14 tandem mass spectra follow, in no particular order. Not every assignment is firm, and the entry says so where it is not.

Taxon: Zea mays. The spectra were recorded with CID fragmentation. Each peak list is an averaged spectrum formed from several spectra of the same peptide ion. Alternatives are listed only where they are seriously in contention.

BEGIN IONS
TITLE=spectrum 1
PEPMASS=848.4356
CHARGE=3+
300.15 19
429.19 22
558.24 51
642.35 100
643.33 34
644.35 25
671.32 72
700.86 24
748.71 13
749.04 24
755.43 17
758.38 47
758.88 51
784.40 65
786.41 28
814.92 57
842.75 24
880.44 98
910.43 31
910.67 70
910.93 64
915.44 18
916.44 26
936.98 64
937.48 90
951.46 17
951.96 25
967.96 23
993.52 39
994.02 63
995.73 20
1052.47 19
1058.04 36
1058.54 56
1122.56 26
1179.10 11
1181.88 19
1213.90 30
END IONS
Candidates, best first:
  GELEELLMLDNHLSGHIPEGLAR | 0.99
PTMs: none | Molecular formula: C110H179N31O36S | Theoretical neutral mass: 2542.2850 Da
Fragment annotation: {"300.15": "b3", "429.19": "b4", "558.24": "b5", "642.35": "y6", "671.32": "b6", "700.86": "y13^2", "748.71": "y20^3", "749.04": "y20^3 isotope", "755.43": "y7", "758.38": "y14^2", "758.88": "y14^2 isotope", "784.40": "b7", "786.41": "y21^3", "814.92": "y15^2", "842.75": "parent-NH3^3", "880.44": "y16^2", "915.44": "b8", "936.98": "y17^2", "937.48": "y17^2 isotope", "951.46": "b17^2", "951.96": "b17^2 isotope", "993.52": "y18^2", "994.02": "y18^2 isotope", "1058.04": "y19^2", "1058.54": "y19^2 isotope", "1122.56": "y20^2", "1179.10": "y21^2"}

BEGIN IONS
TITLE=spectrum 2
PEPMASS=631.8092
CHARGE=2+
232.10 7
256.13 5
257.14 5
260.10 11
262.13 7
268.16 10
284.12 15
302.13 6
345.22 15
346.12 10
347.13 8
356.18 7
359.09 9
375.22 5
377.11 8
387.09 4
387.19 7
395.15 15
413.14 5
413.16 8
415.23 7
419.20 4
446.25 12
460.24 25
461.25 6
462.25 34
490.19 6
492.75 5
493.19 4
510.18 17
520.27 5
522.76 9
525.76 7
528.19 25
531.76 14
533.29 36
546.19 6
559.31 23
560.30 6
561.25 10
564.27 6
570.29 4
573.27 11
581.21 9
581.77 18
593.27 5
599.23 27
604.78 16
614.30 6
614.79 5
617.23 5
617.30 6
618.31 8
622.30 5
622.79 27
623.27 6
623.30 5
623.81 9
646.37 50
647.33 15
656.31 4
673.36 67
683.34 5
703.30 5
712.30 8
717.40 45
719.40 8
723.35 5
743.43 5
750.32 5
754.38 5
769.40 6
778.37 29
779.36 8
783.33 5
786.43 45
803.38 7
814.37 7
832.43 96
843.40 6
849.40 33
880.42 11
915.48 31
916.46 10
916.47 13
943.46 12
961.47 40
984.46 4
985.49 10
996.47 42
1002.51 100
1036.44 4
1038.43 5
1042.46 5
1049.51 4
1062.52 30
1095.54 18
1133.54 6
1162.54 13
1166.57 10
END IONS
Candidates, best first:
  EATEDALASLDK | 0.99
PTMs: none | Molecular formula: C52H87N13O23 | Theoretical neutral mass: 1261.6038 Da
Fragment annotation: {"262.13": "y2", "284.12": "b3-H2O", "302.13": "b3", "346.12": "internal TED", "375.22": "y3", "387.19": "internal ASLD", "413.16": "b4-H2O", "462.25": "y4", "522.76": "y10-H2O^2", "528.19": "b5-H2O", "531.76": "y10^2", "533.29": "y5", "546.19": "b5", "599.23": "b6-H2O", "617.23": "b6", "622.79": "parent-H2O^2", "646.37": "y6", "712.30": "b7-H2O", "717.40": "y7", "783.33": "b8-H2O", "832.43": "y8", "943.46": "y9-H2O", "961.47": "y9", "1062.52": "y10", "1133.54": "y11"}

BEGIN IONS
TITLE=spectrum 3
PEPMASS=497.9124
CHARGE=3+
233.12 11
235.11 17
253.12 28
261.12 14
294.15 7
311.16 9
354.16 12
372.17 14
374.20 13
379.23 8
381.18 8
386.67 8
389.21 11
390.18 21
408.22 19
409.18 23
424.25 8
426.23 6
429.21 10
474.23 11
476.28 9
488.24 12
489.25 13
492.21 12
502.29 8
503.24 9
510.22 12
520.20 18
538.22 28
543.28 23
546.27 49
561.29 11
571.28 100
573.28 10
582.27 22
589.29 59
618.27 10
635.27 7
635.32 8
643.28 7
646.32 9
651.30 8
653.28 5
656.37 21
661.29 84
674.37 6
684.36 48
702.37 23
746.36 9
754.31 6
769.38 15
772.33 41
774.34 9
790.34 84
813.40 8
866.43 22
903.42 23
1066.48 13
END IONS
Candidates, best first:
  EAKPYIEDGVHPH | 0.99
PTMs: none | Molecular formula: C67H98N18O21 | Theoretical neutral mass: 1490.7154 Da
Fragment annotation: {"233.12": "internal PY-CO", "235.11": "y2-H2O", "253.12": "y2", "261.12": "internal PY", "294.15": "internal GVH", "311.16": "b3-H2O", "372.17": "y3-H2O", "374.20": "internal PYI", "386.67": "y7-H2O^2", "389.21": "internal KPY", "390.18": "y3", "408.22": "b4-H2O", "409.18": "internal DGVH", "426.23": "b4", "489.25": "y4", "502.29": "internal KPYI", "503.24": "internal PYIE", "546.27": "y5", "561.29": "a5", "571.28": "b5-H2O", "582.27": "y10^2", "589.29": "b5", "618.27": "internal PYIED", "643.28": "y6-H2O", "646.32": "y11^2", "661.29": "y6", "674.37": "a6", "684.36": "b6-H2O", "702.37": "b6", "746.36": "parent^2", "772.33": "y7-H2O", "790.34": "y7", "813.40": "b7-H2O", "903.42": "y8", "1066.48": "y9"}

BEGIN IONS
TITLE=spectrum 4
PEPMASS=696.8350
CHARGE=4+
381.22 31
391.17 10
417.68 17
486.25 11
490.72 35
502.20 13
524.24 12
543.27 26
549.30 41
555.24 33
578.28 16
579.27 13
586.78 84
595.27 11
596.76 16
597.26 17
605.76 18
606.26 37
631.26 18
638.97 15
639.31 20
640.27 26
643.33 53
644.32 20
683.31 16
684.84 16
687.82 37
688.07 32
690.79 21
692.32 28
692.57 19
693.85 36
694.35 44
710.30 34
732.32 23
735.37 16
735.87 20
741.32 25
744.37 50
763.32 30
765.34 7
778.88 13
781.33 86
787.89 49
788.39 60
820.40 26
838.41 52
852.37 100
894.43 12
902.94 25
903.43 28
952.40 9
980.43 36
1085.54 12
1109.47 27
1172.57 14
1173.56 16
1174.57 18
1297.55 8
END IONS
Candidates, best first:
  EVSHAADAAQETSTTISNGN[Deamidated]LHPAPHK | 0.55
  EVSHAADAAQETSTTISN[Deamidated]GNLHPAPHK | 0.40
Fragment annotation, taking the likeliest candidate: {"381.22": "y3", "391.17": "b8^2", "417.68": "b9-H2O^2", "486.25": "y9^2", "490.72": "b10^2", "524.24": "b5", "543.27": "y10^2", "549.30": "y5", "555.24": "b11^2", "578.28": "y11-NH3^2", "586.78": "y11^2", "595.27": "b6", "596.76": "b12-H2O^2", "597.26": "b12-H2O^2 isotope", "605.76": "b12^2", "640.27": "b13-H2O^2", "643.33": "y12^2", "684.84": "y13-H2O^2", "690.79": "b14-H2O^2", "692.57": "parent-NH3^4", "693.85": "y13^2", "694.35": "y13^2 isotope", "710.30": "b7", "735.37": "y14-H2O^2", "735.87": "y14-NH3^2", "741.32": "b15-H2O^2", "744.37": "y14^2", "763.32": "b8-H2O", "778.88": "y15-H2O^2", "781.33": "b8", "787.89": "y15^2", "788.39": "y15^2 isotope", "838.41": "y16^2", "852.37": "b9", "894.43": "y17-NH3^2", "902.94": "y17^2", "903.43": "y17^2 isotope", "980.43": "b10", "1085.54": "y10", "1109.47": "b11", "1172.57": "y11", "1173.56": "y11 isotope", "1174.57": "y11 2nd isotope", "1297.55": "b13"}

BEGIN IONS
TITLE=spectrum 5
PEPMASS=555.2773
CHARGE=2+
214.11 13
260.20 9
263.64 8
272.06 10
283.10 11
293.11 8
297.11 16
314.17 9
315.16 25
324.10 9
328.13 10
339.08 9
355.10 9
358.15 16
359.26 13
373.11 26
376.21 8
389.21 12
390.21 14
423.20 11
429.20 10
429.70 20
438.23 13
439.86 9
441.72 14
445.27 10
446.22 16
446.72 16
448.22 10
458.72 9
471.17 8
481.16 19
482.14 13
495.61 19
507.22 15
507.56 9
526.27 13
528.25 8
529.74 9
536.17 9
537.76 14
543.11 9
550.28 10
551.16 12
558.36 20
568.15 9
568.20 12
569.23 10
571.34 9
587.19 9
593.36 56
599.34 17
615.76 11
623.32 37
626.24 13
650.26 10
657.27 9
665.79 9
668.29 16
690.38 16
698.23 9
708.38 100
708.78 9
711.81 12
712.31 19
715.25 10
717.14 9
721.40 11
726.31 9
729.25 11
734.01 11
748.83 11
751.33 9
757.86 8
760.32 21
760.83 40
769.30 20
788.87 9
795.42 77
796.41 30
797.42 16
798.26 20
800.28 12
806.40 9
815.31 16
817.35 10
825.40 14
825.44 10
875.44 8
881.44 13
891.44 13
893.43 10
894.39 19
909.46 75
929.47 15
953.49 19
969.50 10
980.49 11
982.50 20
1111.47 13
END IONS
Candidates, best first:
  EANSDSFVIK | 0.99
PTMs: none | Molecular formula: C48H76N12O18 | Theoretical neutral mass: 1108.5401 Da
Fragment annotation: {"260.20": "y2", "297.11": "b3-H2O", "359.26": "y3", "389.21": "y7-H2O^2", "446.22": "y8-H2O^2", "446.72": "y8-NH3^2", "587.19": "b6-NH3", "593.36": "y5", "690.38": "y6-H2O", "708.38": "y6", "795.42": "y7", "796.41": "y7 isotope", "797.42": "y7 2nd isotope", "891.44": "y8-H2O", "909.46": "y8", "980.49": "y9"}

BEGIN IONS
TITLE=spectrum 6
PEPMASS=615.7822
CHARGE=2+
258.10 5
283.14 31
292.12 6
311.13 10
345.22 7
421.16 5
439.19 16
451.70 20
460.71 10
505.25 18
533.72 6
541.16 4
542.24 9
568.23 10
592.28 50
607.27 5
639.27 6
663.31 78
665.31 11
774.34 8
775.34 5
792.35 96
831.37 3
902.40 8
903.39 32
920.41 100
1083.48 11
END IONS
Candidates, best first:
  FYQEASC[Carbamidomethyl]LGR | 0.99
PTMs: carbamidomethylation on C7 | Molecular formula: C53H79N15O17S | Theoretical neutral mass: 1229.5499 Da
Fragment annotation: {"258.10": "internal QE", "283.14": "a2", "292.12": "internal YQ", "311.13": "b2", "345.22": "y3", "421.16": "internal YQE", "439.19": "b3", "451.70": "y8-H2O^2", "460.71": "y8^2", "505.25": "y4", "533.72": "y9-NH3^2", "542.24": "y9^2", "568.23": "b4", "592.28": "y5", "639.27": "b5", "663.31": "y6", "774.34": "y7-H2O", "775.34": "y7-NH3", "792.35": "y7", "902.40": "y8-H2O", "903.39": "y8-NH3", "920.41": "y8", "1083.48": "y9"}

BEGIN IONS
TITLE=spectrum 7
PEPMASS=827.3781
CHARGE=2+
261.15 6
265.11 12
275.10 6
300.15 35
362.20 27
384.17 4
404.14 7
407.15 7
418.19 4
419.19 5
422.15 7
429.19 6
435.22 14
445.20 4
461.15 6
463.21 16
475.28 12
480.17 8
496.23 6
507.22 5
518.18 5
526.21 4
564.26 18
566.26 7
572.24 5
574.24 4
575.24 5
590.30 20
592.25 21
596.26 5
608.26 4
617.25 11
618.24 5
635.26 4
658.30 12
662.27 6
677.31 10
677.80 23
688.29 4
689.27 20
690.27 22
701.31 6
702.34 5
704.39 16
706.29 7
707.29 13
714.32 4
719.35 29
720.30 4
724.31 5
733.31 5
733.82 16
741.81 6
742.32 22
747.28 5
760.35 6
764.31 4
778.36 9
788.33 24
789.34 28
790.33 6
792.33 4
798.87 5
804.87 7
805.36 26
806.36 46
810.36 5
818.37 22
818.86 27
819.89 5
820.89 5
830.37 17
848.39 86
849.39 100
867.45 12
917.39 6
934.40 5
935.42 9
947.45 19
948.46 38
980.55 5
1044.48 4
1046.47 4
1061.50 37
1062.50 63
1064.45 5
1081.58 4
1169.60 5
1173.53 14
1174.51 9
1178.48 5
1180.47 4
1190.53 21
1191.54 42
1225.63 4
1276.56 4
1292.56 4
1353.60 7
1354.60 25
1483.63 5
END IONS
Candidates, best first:
  GLEYEN[Deamidated]VEEDLTNK | 0.99
PTMs: deamidation on N6 | Molecular formula: C70H108N16O30 | Theoretical neutral mass: 1652.7417 Da
Fragment annotation: {"261.15": "y2", "300.15": "b3", "362.20": "y3", "404.14": "internal EYE-H2O", "422.15": "internal EYE", "435.22": "a4", "445.20": "b4-H2O", "463.21": "b4", "475.28": "y4", "564.26": "a5", "574.24": "b5-H2O", "590.30": "y5", "592.25": "b5", "596.26": "y10^2", "677.80": "y11^2", "689.27": "b6-H2O", "690.27": "b6-NH3", "702.34": "y6-NH3", "707.29": "b6", "719.35": "y6", "733.31": "y12-H2O^2", "733.82": "y12-NH3^2", "742.32": "y12^2", "778.36": "a7", "788.33": "b7-H2O", "789.34": "b7-NH3", "790.33": "y13-NH3^2", "798.87": "y13^2", "806.36": "b7", "818.37": "parent-H2O^2", "818.86": "parent-NH3^2", "830.37": "y7-H2O", "848.39": "y7", "917.39": "b8-H2O", "935.42": "b8", "947.45": "y8", "1044.48": "y9-H2O", "1046.47": "b9-H2O", "1062.50": "y9", "1064.45": "b9", "1173.53": "y10-H2O", "1174.51": "y10-NH3", "1191.54": "y10", "1292.56": "b11", "1354.60": "y11", "1483.63": "y12"}

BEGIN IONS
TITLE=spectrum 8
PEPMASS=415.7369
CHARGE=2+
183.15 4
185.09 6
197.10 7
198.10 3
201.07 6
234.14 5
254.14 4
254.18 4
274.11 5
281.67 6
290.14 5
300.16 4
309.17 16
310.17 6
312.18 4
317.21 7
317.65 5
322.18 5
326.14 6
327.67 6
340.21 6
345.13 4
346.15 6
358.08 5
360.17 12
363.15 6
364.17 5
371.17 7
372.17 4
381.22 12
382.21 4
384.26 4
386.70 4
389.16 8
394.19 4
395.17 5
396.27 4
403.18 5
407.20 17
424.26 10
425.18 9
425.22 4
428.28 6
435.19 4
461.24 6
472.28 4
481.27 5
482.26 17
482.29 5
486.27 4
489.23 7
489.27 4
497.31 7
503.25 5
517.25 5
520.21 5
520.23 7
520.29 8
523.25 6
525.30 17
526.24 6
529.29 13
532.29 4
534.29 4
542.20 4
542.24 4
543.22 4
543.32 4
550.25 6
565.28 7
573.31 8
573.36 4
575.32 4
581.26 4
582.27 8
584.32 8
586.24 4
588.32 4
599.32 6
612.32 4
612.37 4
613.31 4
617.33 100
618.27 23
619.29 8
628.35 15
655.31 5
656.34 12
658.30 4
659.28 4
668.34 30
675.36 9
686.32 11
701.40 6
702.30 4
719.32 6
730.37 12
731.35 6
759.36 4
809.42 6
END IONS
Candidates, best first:
  GRPLTMR | 0.98
PTMs: none | Molecular formula: C34H63N13O9S | Theoretical neutral mass: 829.4592 Da
Fragment annotation: {"197.10": "b2-NH3", "300.16": "y5-H2O^2", "309.17": "y5^2", "312.18": "internal PLT", "407.20": "y3", "424.26": "b4", "497.31": "a5", "503.25": "y4-NH3", "520.29": "y4", "525.30": "b5", "599.32": "y5-H2O", "617.33": "y5", "628.35": "a6", "656.34": "b6"}

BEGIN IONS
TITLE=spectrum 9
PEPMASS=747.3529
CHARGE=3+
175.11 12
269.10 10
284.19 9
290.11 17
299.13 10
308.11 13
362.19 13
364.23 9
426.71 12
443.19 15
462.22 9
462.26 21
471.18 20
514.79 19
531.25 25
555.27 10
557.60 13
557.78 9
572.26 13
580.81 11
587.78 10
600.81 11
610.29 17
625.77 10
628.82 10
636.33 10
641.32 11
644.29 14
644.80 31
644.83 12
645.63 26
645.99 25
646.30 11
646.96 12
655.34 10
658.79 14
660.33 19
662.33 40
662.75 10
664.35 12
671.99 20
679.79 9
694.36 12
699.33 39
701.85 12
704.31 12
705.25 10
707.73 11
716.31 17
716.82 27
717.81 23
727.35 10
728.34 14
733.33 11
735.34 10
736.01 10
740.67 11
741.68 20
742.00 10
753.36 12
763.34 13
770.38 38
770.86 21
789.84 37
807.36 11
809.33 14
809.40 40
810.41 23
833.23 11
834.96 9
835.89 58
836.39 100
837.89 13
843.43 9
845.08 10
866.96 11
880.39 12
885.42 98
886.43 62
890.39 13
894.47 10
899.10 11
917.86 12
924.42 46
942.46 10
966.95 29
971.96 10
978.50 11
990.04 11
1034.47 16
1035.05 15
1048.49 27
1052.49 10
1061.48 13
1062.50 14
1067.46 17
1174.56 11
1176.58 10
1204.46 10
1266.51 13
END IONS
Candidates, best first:
  GSYYVMHDILHDFAESLSR | 0.99
PTMs: none | Molecular formula: C100H146N26O31S | Theoretical neutral mass: 2239.0368 Da
Fragment annotation: {"175.11": "y1", "290.11": "b3-H2O", "308.11": "b3", "364.23": "internal ILH", "443.19": "a4", "462.26": "y4", "471.18": "b4", "531.25": "y9^2", "587.78": "y10^2", "658.79": "b11^2", "662.33": "y6", "699.33": "y17^3", "701.85": "y12^2", "716.31": "b12^2", "716.82": "b12^2 isotope", "728.34": "y18^3", "741.68": "parent-NH3^3", "770.38": "y13^2", "789.84": "b13^2", "809.40": "y7", "835.89": "y14^2", "836.39": "y14^2 isotope", "885.42": "y15^2", "924.42": "y8", "966.95": "y16^2", "1048.49": "y17^2", "1061.48": "y9", "1062.50": "y9 isotope", "1174.56": "y10"}

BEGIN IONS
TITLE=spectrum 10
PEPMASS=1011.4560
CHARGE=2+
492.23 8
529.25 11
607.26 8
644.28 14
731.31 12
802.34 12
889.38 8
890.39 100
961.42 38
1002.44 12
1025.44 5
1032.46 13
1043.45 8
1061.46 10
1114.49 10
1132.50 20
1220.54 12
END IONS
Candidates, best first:
  EISGAADSASTAAPWDETSR | 0.99
PTMs: none | Molecular formula: C83H128N24O35 | Theoretical neutral mass: 2020.8974 Da
Fragment annotation: {"492.23": "y4", "529.25": "b6", "607.26": "y5", "644.28": "b7", "731.31": "b8", "802.34": "b9", "889.38": "b10", "890.39": "y7", "961.42": "y8", "1002.44": "parent-H2O^2", "1032.46": "y9", "1043.45": "b12-H2O", "1061.46": "b12", "1114.49": "b13-H2O", "1132.50": "b13", "1220.54": "y11"}

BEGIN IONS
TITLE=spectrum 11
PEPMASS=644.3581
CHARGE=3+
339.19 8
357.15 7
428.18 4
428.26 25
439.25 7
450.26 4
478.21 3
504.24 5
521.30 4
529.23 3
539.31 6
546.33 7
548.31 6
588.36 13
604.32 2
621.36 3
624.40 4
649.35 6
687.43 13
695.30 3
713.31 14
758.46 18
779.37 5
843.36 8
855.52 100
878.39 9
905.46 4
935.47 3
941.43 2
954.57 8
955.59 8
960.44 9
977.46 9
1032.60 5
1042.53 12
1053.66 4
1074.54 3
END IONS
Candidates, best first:
  GNNAATTTFVVPAVALSLGK | 0.90
PTMs: none | Molecular formula: C86H143N23O27 | Theoretical neutral mass: 1930.0524 Da
Fragment annotation: {"339.19": "internal PAVA", "357.15": "b4", "428.18": "b5", "428.26": "y9^2", "529.23": "b6", "539.31": "internal PAVALS", "588.36": "y6", "687.43": "y7", "713.31": "b8-H2O", "758.46": "y8", "855.52": "y9", "878.39": "b9", "954.57": "y10", "955.59": "y10 isotope", "960.44": "b10-NH3", "977.46": "b10", "1053.66": "y11"}

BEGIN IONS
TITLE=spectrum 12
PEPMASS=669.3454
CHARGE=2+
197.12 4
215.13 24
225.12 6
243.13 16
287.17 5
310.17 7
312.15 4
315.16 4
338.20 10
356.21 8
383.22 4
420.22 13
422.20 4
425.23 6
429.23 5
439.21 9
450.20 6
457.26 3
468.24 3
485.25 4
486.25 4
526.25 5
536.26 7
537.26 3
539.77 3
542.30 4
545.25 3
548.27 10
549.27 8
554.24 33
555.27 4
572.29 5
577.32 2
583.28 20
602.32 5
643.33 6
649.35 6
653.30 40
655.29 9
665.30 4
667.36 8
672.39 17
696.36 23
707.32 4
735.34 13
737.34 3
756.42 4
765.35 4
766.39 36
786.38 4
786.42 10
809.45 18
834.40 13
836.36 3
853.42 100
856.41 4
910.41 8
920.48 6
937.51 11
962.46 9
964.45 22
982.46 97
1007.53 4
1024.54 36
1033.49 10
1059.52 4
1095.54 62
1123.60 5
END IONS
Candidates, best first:
  EIIESLVDEYK | 0.99
PTMs: none | Molecular formula: C60H96N12O22 | Theoretical neutral mass: 1336.6762 Da
Fragment annotation: {"215.13": "a2", "225.12": "b2-H2O", "243.13": "b2", "310.17": "y2", "338.20": "b3-H2O", "356.21": "b3", "429.23": "internal ESLV", "439.21": "y3", "457.26": "a4", "485.25": "b4", "539.77": "y9-NH3^2", "548.27": "y9^2", "554.24": "y4", "572.29": "b5", "653.30": "y5", "667.36": "b6-H2O", "766.39": "y6", "853.42": "y7", "964.45": "y8-H2O", "982.46": "y8", "1095.54": "y9"}

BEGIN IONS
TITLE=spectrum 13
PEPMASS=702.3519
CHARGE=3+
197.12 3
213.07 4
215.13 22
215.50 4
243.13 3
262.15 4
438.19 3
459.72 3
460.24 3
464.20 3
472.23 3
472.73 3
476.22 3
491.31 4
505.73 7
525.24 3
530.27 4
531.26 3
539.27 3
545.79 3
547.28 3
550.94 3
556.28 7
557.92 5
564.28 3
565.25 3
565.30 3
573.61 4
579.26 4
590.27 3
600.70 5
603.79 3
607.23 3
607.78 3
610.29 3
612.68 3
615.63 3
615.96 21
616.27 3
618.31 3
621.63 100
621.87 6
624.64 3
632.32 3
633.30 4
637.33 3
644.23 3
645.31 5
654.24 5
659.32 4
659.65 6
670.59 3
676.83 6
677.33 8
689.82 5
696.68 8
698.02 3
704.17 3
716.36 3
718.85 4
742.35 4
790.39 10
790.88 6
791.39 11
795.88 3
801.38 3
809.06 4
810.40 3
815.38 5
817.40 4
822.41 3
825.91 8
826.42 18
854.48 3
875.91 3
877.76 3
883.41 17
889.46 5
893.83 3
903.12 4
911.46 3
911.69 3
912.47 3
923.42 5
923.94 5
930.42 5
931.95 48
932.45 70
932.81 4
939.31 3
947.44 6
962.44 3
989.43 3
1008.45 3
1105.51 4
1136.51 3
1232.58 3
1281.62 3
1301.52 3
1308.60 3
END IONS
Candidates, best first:
  ELPDANLRPEDLWANHSK | 0.90
PTMs: none | Molecular formula: C92H141N27O30 | Theoretical neutral mass: 2104.0338 Da
Fragment annotation: {"215.13": "a2", "243.13": "b2", "556.28": "y5", "590.27": "y10-NH3^2", "621.63": "y16^3", "659.32": "y17^3", "659.65": "y17^3 isotope", "676.83": "y11^2", "677.33": "y11^2 isotope", "696.68": "parent-NH3^3", "742.35": "y6", "790.39": "y13^2", "790.88": "y13^2 isotope", "817.40": "y14-NH3^2", "825.91": "y14^2", "883.41": "y15^2", "923.42": "y16-NH3^2", "923.94": "y16-NH3^2 isotope", "931.95": "y16^2", "932.45": "y16^2 isotope", "1232.58": "b11-H2O"}

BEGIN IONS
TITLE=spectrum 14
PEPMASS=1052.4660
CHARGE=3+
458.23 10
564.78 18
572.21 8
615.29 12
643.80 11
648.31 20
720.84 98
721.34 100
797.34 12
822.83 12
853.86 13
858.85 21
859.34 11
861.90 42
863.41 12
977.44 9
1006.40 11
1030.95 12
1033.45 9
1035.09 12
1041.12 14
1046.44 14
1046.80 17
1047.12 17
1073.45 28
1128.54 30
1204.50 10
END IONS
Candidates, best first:
  EDLYFQNYMNDPNAPGGTPVMQQSAPDR | 0.90
PTMs: none | Molecular formula: C135H199N37O47S2 | Theoretical neutral mass: 3154.3760 Da
Fragment annotation: {"458.23": "y4", "564.78": "y10^2", "615.29": "y11^2", "643.80": "y12^2", "720.84": "y14^2", "721.34": "y14^2 isotope", "861.90": "y17^2", "1033.45": "y20-NH3^2", "1046.44": "parent-H2O^3", "1046.80": "parent-NH3^3", "1047.12": "parent-NH3^3 isotope", "1073.45": "b8", "1128.54": "y10", "1204.50": "b9"}